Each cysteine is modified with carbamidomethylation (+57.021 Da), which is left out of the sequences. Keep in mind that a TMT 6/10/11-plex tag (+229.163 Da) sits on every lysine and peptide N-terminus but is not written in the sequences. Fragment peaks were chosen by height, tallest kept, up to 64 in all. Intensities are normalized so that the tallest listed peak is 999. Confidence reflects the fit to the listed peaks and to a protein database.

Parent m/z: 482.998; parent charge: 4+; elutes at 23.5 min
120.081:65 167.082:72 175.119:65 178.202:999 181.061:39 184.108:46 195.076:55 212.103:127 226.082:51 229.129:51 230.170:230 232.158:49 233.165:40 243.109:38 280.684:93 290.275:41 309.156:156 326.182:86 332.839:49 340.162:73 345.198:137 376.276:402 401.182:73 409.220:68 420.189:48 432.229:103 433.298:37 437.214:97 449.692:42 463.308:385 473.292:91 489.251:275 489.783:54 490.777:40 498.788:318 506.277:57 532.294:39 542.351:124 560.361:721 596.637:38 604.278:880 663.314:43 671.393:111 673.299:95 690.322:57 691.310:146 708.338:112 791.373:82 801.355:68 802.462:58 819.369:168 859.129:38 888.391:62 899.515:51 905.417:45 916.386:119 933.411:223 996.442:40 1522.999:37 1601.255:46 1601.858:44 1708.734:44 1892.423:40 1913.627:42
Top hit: DSGDSQNPPNQPSK
Probability correct: 0.99
Theoretical neutral mass: 1927.9641 Da | Measured neutral mass: 1927.963 Da | Cleavage: one end was not made by the enzyme | Order taken from the database: N10-Q11
Matched peaks:
mz,ion
376.276,y1
463.308,y2
232.158,y2^2+
560.361,y3
280.684,y3^2+
802.462,y5
899.515,y6
498.788,y7^2+
345.198,b1
432.229,b2
489.251,b3
604.278,b4
691.310,b5
819.369,b6
933.411,b7
542.351,y3-18
671.393,y4-17
489.783,y7-18^2+
673.299,b5-18
801.355,b6-18
916.386,b7-17
663.314,a5
791.373,a6
905.417,a7
184.108,int(NP-28)
212.103,int(NP)
243.109,int(QN)
309.156,int(NPP)
340.162,int(QNP)
437.214,int(QNPP)
230.170,cleaved tag

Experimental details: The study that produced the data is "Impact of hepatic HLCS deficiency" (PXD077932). Source organism: Mus musculus. Conditions of this sample: run type: fraction series; material: liver; genotype: Hlcs floxed; time: 24 h fasted; tmt mix: eGFP-injected control and iCre-injected Hlcs liver knockout; fraction: 10. Enzyme: trypsin. The peptide ions were fragmented by HCD; the mass spectrometer was Orbitrap Fusion Lumos.